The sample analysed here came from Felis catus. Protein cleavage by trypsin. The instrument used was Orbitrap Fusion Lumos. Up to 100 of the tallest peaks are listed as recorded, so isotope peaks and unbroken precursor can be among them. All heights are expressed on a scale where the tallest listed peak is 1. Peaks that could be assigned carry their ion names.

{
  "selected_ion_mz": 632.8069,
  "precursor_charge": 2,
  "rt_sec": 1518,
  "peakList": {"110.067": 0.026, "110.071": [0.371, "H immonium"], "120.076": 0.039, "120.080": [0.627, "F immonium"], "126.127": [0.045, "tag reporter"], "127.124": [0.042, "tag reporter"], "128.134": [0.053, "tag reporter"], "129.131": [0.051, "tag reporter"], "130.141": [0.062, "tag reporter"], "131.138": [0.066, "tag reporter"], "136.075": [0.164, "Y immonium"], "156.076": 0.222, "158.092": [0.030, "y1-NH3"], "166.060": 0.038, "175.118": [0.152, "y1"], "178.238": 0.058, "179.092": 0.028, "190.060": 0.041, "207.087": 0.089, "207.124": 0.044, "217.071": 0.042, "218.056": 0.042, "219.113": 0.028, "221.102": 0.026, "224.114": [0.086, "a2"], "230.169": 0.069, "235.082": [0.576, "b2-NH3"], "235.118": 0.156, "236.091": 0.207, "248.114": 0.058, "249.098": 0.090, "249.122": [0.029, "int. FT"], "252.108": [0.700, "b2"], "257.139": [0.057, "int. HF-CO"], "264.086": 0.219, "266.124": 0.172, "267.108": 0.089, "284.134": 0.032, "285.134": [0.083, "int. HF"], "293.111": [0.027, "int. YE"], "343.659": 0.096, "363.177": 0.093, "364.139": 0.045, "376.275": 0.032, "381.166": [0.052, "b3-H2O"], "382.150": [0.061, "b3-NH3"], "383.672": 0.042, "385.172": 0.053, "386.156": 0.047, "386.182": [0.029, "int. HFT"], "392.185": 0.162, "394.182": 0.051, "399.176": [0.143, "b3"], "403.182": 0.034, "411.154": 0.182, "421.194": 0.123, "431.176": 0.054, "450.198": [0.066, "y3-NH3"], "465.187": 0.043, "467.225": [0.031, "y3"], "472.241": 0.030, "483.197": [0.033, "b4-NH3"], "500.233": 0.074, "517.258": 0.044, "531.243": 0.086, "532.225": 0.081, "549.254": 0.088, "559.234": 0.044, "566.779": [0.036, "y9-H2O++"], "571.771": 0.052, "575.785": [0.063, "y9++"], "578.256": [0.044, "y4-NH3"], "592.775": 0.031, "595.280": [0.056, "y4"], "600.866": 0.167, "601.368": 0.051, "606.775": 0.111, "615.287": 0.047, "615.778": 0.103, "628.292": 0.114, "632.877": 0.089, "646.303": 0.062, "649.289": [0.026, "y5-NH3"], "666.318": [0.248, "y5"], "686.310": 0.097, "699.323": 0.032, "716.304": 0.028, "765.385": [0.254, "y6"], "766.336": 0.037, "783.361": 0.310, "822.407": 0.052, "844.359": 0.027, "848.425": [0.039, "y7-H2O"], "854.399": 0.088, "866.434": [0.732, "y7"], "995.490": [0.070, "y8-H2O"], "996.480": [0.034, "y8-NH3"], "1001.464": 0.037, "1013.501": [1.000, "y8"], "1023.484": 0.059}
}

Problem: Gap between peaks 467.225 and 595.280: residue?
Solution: gap=128.055; residue=glutamine (Q); residue mass=128.059

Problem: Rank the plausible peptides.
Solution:
#1 NHFTVAQYER [almost certain, 99%]